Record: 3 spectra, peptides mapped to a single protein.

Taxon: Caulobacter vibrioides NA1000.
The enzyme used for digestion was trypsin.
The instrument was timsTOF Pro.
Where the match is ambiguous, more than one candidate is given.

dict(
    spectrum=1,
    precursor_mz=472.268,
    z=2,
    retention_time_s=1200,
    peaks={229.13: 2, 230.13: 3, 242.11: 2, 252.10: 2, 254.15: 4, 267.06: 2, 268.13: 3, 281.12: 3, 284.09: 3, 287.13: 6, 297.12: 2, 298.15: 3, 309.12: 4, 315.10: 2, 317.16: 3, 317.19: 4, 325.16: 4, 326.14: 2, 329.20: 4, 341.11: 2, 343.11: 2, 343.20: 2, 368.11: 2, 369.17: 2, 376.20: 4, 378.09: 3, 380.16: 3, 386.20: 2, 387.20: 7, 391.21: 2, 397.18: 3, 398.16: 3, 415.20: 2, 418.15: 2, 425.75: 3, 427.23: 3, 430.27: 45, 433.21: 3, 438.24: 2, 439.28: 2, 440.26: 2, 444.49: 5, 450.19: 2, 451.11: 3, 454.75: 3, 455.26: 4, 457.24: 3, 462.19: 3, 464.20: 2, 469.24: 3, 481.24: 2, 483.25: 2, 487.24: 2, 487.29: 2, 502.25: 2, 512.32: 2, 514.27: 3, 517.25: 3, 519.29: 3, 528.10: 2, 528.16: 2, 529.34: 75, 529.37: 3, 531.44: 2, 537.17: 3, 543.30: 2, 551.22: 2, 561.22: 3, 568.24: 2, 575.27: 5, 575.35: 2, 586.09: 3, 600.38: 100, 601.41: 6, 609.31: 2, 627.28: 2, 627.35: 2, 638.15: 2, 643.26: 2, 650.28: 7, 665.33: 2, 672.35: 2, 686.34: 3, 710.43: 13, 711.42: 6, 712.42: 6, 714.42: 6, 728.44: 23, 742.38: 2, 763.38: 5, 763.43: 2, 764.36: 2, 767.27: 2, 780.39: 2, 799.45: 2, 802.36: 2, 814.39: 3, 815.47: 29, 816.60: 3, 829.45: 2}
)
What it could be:
1. GASQAVLAAR, probability 0.99
Fragment ions: 317.19 [y3], 430.27 [y4], 529.34 [y5], 600.38 [y6], 728.44 [y7], 815.47 [y8], 415.20 [b5], 514.27 [b6], 627.35 [b7], 229.13 [y2-NH3], 512.32 [y5-NH3], 711.42 [y7-NH3], 326.14 [b4-H2O], 397.18 [b5-H2O], 398.16 [b5-NH3], 387.20 [a5], 287.13 [internal ASQ], 386.20 [internal SQAV]

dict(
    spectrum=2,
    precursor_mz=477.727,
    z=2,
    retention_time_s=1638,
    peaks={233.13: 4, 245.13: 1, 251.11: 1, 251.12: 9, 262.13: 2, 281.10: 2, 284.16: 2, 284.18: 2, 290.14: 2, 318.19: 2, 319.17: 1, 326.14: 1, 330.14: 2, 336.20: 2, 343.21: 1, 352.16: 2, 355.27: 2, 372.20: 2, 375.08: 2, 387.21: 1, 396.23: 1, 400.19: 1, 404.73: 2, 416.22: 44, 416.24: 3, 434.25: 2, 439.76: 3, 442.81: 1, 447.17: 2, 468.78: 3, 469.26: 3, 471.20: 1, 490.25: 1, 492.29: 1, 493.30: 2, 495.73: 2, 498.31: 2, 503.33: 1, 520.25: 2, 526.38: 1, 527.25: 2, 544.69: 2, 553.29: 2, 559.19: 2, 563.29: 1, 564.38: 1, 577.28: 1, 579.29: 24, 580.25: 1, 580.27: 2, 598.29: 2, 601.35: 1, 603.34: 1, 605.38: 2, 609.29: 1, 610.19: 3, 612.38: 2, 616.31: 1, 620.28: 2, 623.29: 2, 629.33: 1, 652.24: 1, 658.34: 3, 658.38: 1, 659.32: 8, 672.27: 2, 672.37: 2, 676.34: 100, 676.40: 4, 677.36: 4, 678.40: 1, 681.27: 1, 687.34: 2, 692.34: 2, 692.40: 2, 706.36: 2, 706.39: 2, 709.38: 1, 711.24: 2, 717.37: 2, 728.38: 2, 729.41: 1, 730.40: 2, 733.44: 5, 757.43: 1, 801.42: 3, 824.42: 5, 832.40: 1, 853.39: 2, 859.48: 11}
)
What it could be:
1. MFPYPSGR, probability 0.95
Fragment ions: 319.17 [y3], 416.22 [y4], 579.29 [y5], 290.14 [y5²⁺], 676.34 [y6], 658.34 [y6-H2O], 659.32 [y6-NH3], 251.12 [a2], 245.13 [internal FP]

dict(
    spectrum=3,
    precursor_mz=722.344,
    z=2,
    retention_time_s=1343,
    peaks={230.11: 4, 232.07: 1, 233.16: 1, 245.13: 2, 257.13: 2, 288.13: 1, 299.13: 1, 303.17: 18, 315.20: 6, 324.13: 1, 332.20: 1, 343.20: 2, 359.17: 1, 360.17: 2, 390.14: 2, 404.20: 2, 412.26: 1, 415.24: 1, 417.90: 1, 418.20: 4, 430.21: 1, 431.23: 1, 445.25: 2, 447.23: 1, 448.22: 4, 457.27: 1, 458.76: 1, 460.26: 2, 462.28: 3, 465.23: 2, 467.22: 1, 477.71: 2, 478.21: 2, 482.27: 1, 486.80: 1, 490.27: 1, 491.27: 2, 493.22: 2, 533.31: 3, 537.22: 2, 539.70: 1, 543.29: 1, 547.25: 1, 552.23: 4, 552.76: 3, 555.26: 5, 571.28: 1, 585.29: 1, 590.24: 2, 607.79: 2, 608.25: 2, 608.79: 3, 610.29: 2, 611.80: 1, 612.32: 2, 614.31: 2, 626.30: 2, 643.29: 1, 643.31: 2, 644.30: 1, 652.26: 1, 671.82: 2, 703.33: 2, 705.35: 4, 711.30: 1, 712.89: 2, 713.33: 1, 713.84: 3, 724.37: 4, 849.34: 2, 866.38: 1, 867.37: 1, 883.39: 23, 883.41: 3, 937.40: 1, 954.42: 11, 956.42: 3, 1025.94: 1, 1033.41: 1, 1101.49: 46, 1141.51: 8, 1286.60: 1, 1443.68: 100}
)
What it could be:
1. TGAIFAC(+57.02)PAHDQR, probability 0.99
Fragment ions: 303.17 [y2], 418.20 [y3], 555.26 [y4], 626.30 [y5], 883.39 [y7], 954.42 [y8], 477.71 [y8²⁺], 1101.49 [y9], 607.79 [y10²⁺], 643.31 [y11²⁺], 671.82 [y12²⁺], 230.11 [b3], 343.20 [b4], 490.27 [b5], 1141.51 [b11], 705.35 [y6-H2O], 937.40 [y8-NH3], 543.29 [b6-H2O], 703.33 [b7-H2O], 713.33 [parent-H2O²⁺], 713.84 [parent-NH3²⁺], 1443.68 [parent], 332.20 [internal AIF], 478.21 [y8²⁺+i]

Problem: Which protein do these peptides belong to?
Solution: Leucine--tRNA ligase (leuS, B8GW27).

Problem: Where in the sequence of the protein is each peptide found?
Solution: MFPYPSGR (40-47), TGAIFACPAHDQR (338-350), GASQAVLAAR (742-751).

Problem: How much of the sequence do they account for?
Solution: 31 of 861 residues; coverage 4%.